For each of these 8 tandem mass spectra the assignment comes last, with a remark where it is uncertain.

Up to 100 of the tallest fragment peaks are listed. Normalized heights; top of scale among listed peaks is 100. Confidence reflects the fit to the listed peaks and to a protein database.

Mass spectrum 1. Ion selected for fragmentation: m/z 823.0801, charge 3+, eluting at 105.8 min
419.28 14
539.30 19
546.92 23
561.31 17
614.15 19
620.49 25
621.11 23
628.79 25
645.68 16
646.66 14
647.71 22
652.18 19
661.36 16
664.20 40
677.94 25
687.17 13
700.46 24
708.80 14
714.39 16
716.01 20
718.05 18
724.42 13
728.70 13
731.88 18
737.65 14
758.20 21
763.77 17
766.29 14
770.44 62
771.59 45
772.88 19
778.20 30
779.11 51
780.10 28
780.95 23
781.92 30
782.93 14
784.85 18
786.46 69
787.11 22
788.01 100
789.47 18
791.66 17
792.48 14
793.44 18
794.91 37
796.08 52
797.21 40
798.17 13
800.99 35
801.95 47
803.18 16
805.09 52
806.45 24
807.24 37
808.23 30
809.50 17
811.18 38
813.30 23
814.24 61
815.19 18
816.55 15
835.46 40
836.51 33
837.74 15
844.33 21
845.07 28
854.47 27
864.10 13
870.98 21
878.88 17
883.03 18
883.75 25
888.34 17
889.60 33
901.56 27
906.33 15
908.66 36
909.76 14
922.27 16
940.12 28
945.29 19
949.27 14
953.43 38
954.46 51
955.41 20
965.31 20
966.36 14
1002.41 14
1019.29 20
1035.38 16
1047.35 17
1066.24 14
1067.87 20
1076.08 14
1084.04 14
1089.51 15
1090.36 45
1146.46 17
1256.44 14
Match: [TMT6plex]-LVYMGLLGYC[Carbamidomethyl]TGLMDNM[Oxidation]LR picked at isotope +2
Confidence: 60%
Fragment ions: 620.49 b(9)++, 664.20 y(5), 700.46 b(10)++, 770.44 b(12)-H2O++, 779.11 b(12)++, 793.44 b(5), 816.55 p-H2O+++, 901.56 b(14)++, 906.33 b(6), 965.31 y(8), 966.36 y(8) iso1, 1089.51 b(17)++

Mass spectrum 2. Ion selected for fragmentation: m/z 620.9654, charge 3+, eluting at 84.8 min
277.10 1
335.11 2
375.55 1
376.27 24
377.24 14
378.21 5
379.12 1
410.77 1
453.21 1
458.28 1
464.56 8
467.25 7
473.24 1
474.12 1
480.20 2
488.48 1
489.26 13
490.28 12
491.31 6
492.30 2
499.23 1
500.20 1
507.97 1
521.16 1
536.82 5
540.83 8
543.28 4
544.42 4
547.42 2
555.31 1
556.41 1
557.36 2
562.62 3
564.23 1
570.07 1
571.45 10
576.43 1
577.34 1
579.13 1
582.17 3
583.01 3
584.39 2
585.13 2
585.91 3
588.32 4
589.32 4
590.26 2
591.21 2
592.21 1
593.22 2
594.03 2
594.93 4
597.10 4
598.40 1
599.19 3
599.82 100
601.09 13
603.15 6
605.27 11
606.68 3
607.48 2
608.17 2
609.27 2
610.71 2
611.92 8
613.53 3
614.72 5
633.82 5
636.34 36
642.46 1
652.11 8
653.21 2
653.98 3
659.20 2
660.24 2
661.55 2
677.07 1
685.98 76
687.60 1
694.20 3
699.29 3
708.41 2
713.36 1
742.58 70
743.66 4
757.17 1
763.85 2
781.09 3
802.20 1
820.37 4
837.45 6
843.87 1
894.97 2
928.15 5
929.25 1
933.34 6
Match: [TMT6plex]-ALEYNIFEGMEC[Carbamidomethyl]R
Confidence: 90%
Fragment ions: 464.56 y(7)++, 543.28 b(3), 605.27 b(8)++, 652.11 y(5), 653.21 y(5) iso1, 820.37 b(5), 928.15 y(7), 929.25 y(7) iso1, 933.34 b(6)

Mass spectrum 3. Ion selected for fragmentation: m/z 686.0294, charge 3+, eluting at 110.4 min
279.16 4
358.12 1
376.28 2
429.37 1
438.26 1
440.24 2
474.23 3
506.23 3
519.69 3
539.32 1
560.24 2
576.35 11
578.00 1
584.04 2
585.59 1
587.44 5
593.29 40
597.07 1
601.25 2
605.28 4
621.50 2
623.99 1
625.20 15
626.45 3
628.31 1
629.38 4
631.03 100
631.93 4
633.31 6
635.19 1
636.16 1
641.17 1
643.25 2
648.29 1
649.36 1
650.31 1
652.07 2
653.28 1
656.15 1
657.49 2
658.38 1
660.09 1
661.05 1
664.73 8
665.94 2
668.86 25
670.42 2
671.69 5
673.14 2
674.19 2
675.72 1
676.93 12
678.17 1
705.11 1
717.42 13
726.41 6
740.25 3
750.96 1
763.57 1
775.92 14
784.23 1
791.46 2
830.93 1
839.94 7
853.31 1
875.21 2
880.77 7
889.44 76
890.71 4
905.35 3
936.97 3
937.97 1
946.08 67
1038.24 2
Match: [TMT6plex]-NLGNSC[Carbamidomethyl]YLNSVVQVLF
Confidence: 90%
Fragment ions: 279.16 y(2), 506.23 y(4), 576.35 b(8)++, 605.28 y(5), 633.31 b(9)++, 676.93 b(10)++, 717.42 b(11)-H2O++, 726.41 b(11)++, 775.92 b(12)++, 791.46 y(7), 839.94 b(13)++, 889.44 b(14)++, 905.35 y(8), 936.97 b(15)-H2O++, 946.08 b(15)++

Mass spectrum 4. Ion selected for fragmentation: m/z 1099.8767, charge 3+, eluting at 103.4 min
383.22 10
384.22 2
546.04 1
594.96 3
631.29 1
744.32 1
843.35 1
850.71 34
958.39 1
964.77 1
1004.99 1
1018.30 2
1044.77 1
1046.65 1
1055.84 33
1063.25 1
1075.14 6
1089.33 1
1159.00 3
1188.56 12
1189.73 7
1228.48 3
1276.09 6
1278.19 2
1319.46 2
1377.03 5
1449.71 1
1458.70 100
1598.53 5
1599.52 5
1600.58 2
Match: [TMT6plex]-SGDAAIVDMVPGK[TMT6plex]PMC[Carbamidomethyl]VESFSDYPPLG
Confidence: 99%
Fragment ions: 383.22 y(4), 384.22 y(4) iso1, 594.96 b(10)++, 744.32 b(6), 843.35 b(7), 850.71 b(13)++, 958.39 b(8), 1055.84 y(17)++, 1159.00 b(18)++, 1188.56 b(10), 1189.73 b(10) iso1, 1228.48 y(20)++, 1276.09 b(20)++, 1377.03 b(22)++, 1458.70 b(23)++, 1598.53 y(14), 1599.52 y(14) iso1

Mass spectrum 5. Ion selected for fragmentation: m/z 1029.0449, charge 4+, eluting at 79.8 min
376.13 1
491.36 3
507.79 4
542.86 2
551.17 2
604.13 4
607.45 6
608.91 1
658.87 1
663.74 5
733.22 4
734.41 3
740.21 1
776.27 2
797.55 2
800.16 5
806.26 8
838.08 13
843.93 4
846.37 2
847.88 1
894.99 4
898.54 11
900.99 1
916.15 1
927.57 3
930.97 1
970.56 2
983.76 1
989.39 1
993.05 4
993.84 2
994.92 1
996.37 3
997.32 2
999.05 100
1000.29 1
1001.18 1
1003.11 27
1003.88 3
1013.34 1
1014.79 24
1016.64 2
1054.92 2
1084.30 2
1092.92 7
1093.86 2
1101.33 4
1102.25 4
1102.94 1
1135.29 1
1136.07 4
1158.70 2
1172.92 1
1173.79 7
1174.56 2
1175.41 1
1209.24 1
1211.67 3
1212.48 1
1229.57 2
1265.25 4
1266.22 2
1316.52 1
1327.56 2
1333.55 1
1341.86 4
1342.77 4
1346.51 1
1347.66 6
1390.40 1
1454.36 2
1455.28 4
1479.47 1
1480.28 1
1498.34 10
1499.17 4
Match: [TMT6plex]-NM[Carbamidomethyl]DTSAVLAEIPAGPGREPVQTLYSQSPALELDK[TMT6plex]
Confidence: 35%
Fragment ions: 507.79 y(7)++, 551.17 y(8)++, 604.13 y(3), 733.22 y(4), 996.37 y(7)-H2O, 997.32 y(7)-H2O iso1, 999.05 y(26)+++, 1014.79 y(7), 1229.57 y(9), 1341.86 y(23)++, 1498.34 y(26)++

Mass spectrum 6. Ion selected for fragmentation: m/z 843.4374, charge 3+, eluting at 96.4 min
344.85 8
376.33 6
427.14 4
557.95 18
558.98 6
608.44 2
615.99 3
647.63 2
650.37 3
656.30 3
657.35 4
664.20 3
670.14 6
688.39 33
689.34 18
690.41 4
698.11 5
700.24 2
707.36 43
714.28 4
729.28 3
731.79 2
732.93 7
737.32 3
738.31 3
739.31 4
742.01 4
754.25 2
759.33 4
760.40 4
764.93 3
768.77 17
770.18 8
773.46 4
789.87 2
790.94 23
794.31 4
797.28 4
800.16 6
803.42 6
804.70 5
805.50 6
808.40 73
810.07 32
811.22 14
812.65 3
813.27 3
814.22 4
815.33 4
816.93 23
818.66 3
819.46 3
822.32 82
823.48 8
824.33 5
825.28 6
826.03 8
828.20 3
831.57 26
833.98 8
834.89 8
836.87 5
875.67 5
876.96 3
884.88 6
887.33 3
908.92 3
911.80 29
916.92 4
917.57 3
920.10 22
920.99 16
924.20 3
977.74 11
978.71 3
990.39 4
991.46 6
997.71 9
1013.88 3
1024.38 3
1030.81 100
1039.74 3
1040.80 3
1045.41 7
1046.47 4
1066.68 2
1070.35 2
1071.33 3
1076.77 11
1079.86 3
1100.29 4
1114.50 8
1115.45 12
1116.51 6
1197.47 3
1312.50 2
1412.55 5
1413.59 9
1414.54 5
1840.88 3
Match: [TMT6plex]-SFSLSANFNNTPEEAPSGAK[TMT6plex] picked at isotope +2
Confidence: 70%
Runners-up: [TMT6plex]-SFSLSANFNN[Deamidated]TPEEAPSGAK[TMT6plex] picked at isotope +1 5%
The 1 Da shift has two readings: isotope or deamidation.
Fragment ions under the best match: 376.33 y(1), 557.95 y(9)++, 608.44 y(10)++, 688.39 y(5), 689.34 y(5) iso1, 759.33 y(6), 822.32 b(6), 823.48 b(6) iso1, 920.10 b(15)++, 1114.50 y(9), 1197.47 b(9), 1412.55 b(11)

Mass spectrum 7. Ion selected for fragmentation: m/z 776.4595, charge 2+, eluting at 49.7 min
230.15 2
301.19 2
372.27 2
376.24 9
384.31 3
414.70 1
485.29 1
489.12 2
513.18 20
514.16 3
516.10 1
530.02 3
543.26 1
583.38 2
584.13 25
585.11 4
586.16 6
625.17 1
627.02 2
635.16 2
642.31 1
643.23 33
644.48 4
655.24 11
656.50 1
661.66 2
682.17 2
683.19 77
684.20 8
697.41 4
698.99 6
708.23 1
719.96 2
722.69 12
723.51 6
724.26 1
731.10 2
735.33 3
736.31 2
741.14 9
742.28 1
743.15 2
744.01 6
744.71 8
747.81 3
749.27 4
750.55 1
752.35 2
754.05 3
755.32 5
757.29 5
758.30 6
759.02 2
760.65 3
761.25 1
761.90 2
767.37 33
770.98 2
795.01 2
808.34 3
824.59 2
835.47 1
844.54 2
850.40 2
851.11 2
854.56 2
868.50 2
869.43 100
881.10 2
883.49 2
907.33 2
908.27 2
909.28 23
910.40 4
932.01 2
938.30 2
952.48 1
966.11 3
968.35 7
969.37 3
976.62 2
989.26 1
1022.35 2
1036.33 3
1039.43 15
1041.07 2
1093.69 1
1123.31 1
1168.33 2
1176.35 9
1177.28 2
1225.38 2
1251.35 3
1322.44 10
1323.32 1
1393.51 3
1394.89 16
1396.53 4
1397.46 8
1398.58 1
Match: [TMT6plex]-PGEAVPEGPLK[TMT6plex]
Confidence: 99%
Fragment ions: 376.24 y(1), 513.18 b(3), 514.16 b(3) iso1, 584.13 b(4), 585.11 b(4) iso1, 586.16 y(3), 643.23 y(4), 655.24 a(5), 683.19 b(5), 684.20 b(5) iso1, 755.32 y(5)-NH3, 767.37 p-H2O++, 869.43 y(6), 909.28 b(7), 910.40 b(7) iso1, 968.35 y(7), 969.37 y(7) iso1, 1022.35 y(8)-NH3, 1039.43 y(8), 1176.35 b(10), 1177.28 b(10) iso1

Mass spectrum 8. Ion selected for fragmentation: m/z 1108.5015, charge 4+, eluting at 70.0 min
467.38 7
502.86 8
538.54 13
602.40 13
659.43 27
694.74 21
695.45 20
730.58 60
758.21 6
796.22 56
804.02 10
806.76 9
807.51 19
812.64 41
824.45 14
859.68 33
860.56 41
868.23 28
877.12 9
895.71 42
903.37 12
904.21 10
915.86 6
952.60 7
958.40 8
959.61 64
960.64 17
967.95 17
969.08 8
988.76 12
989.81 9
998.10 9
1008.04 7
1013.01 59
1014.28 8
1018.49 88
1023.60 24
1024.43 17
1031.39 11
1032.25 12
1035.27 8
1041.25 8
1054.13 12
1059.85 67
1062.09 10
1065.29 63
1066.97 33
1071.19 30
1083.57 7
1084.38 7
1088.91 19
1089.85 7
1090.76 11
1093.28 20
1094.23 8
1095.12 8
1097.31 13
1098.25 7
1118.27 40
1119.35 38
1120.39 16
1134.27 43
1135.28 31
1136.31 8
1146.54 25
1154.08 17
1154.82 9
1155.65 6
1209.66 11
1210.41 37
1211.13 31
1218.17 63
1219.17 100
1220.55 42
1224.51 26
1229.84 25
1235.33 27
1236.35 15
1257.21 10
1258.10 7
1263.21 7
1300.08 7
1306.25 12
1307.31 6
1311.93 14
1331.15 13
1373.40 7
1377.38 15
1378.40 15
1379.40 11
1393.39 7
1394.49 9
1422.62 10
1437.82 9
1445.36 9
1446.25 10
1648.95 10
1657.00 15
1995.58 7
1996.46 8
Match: [TMT6plex]-NPHVQQAAQNAAMGAAQGAM[Oxidation]NQPQTQYSATPNYTYSN[Deamidated]EM picked at isotope +1
Confidence: 20%
Runners-up: [TMT6plex]-NPHVQQAAQNAAMGAAQGAM[Oxidation]NQPQTQYSATPNYTYSNEM picked at isotope +2 20%; [TMT6plex]-NPHVQQAAQNAAMGAAQGAM[Oxidation]NQPQTQYSATPN[Deamidated]YTYSNEM picked at isotope +1 20%; [TMT6plex]-NPHVQQAAQNAAMGAAQGAM[Oxidation]NQPQ[Deamidated]TQYSATPNYTYSNEM picked at isotope +1 10%
The 1 Da shift has two readings: isotope or deamidation.
Fragment ions under the best match: 467.38 b(6)++, 502.86 b(7)++, 538.54 b(8)++, 602.40 b(9)++, 659.43 b(4)-H2O or b(10)++, 730.58 b(12)++, 796.22 b(13)++, 824.45 b(14)++, 895.71 b(16)++, 959.61 b(17)++, 1023.60 b(19)++, 1097.31 b(20)++, 1154.08 b(21)++, 1218.17 b(22)++, 1220.55 y(10), 1378.40 y(12), 1379.40 y(12) iso1, 1445.36 b(26)++

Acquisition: Organism of origin: Mus musculus. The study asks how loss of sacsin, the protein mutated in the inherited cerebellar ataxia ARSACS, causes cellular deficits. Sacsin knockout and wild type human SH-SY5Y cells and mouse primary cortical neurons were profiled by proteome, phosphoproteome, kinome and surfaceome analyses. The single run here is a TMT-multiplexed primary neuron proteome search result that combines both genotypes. Digested with trypsin. The experiment used CID for fragmentation. Low-resolution MS/MS; allow 0.5 m/z on fragment masses.